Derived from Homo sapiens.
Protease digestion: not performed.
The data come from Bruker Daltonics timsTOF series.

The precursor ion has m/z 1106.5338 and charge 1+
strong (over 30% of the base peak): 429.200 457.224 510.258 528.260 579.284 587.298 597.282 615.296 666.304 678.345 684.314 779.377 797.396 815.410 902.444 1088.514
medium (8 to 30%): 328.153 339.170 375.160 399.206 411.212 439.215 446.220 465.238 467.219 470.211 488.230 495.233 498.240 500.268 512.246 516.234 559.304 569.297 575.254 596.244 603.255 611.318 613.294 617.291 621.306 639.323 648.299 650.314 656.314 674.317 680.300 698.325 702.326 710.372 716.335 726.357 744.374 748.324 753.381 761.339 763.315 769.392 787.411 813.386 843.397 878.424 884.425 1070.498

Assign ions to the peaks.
[(579.284, "y(5)"), (650.314, "y(6) +A"), (878.424, "y(8) +VE"), (457.224, "b(4)"), (528.260, "b(5) +A"), (615.296, "b(6) +S"), (702.326, "b(7) +S"), (815.410, "b(8) +L"), (902.444, "b(9) +S"), (761.339, "y(7)-H2O"), (510.258, "b(5)-H2O"), (597.282, "b(6)-H2O"), (684.314, "b(7)-H2O"), (797.396, "b(8)-H2O"), (884.425, "b(9)-H2O"), (500.268, "a(5)"), (587.298, "a(6)"), (787.411, "a(8)"), (1088.514, "precursor-H2O")]

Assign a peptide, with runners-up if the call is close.
EVVEASSLSW
P(correct): 0.99